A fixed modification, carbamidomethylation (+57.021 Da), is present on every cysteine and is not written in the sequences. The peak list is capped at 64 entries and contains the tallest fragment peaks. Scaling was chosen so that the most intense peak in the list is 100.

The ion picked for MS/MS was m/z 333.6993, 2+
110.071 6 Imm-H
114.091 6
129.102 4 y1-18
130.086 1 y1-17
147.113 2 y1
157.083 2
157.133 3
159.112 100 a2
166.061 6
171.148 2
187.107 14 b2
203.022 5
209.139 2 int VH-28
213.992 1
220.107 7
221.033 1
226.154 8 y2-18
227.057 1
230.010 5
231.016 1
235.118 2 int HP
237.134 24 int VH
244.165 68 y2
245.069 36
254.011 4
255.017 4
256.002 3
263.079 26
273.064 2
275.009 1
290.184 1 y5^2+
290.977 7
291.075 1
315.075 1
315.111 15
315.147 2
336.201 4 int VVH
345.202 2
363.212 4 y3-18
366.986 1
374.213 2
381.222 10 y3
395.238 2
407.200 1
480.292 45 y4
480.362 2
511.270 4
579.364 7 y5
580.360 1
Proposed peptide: SVVHPK, probability 0.98
Mods: none
Calculated mass: 665.3861 Da
Backbone bonds with an ion: 5 of 5
Protein: Kallikrein-10 (KLK10, O43240)
Precursor neutral mass: 665.384 Da

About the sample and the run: Sample origin: Homo sapiens. The proteins were cleaved with trypsin. Method used for fragmentation: HCD.